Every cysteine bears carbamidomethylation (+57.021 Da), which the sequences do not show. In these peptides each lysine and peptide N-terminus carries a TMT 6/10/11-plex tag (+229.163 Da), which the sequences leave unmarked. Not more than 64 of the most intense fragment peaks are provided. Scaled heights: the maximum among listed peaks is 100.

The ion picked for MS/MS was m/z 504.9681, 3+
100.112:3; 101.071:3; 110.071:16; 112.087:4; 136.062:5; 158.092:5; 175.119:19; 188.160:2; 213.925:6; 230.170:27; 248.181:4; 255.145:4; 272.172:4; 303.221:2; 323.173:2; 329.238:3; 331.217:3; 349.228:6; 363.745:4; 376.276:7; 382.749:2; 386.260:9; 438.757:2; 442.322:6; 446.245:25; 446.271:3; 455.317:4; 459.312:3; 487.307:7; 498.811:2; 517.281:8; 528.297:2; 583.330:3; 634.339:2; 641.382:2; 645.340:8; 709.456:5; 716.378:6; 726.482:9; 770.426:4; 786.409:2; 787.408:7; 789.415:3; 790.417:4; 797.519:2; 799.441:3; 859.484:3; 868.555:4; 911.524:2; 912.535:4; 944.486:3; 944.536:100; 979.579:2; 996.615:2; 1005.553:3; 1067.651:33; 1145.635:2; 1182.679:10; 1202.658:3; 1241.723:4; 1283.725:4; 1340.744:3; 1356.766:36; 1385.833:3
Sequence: TN[+0.9840]AQAAPKPR
Reliability: near certain
Mods: deamidation on N2 | Elemental formula: C60[13C]8H115N17[15N]2O19 | Calculated monoisotopic mass: 1511.8826 Da | Error: -0.1 ppm | Explained intensity: 43% | Bond coverage: 8 of 9 | Observed mass: 1511.882 Da | Residues the ladder does not order: P7-K8
Fragment assignments:
  1067.651 y8
  230.170 intact tag
  446.245 b2
  175.119 y1
  1182.679 y9
  726.482 y4
  645.340 b4
  517.281 b3
  787.408 b6
  716.378 b5
  709.456 y4-NH3
  158.092 y1-NH3
  255.145 y2-NH3
  363.745 y4^2
  112.087 immonium R-NH3
  1241.723 b8
  272.172 y2
  868.555 y6
  101.071 immonium Q
  331.217 b1
  583.330 y9-NH3^2
  979.579 y7-NH3
  797.519 y5
  303.221 a1
  498.811 y7^2
  996.615 y7

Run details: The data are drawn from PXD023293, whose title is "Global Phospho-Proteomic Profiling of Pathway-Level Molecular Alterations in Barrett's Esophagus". Sample species: Homo sapiens. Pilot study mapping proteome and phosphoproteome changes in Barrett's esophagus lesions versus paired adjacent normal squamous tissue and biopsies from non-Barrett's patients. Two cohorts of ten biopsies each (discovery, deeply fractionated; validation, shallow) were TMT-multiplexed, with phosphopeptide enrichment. Experimental condition: material: esophageal biopsy; multiplexed: Barrett's esophagus, paired adjacent normal and non-Barrett's control biopsies. The digestion used trypsin. Instrument | Q Exactive HF-X. Peaks come from MaxQuant's processed lists, in which most multiply charged fragments are given as 1+.